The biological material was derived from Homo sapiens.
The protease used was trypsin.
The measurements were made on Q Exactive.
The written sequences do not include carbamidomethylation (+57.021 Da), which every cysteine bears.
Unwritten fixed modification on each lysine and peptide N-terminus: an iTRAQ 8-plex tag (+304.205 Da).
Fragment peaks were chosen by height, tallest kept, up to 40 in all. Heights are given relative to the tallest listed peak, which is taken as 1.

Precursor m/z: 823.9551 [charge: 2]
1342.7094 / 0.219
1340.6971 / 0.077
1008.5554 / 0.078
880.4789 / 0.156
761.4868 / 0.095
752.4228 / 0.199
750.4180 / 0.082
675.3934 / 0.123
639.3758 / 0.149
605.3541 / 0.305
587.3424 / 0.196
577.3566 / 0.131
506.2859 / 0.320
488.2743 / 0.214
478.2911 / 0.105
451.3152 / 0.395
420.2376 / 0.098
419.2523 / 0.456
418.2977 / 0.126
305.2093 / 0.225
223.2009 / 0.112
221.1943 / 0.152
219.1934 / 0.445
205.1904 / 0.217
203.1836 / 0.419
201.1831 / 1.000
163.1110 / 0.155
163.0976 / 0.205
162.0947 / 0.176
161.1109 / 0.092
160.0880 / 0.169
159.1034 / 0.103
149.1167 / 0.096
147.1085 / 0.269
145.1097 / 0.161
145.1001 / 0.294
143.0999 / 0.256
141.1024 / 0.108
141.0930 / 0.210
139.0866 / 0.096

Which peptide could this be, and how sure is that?
NSVFQQGMK (near certain)

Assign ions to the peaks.
451.3152: y1 +K | 639.3758: y3 +GM | 419.2523: b1 +N | 506.2859: b2 +S | 605.3541: b3 +V | 752.4228: b4 +F | 880.4789: b5 +Q | 750.4180: y4-NH3 | 488.2743: b2-H2O | 587.3424: b3-H2O | 478.2911: a2 | 577.3566: a3 | 305.2093: intact tag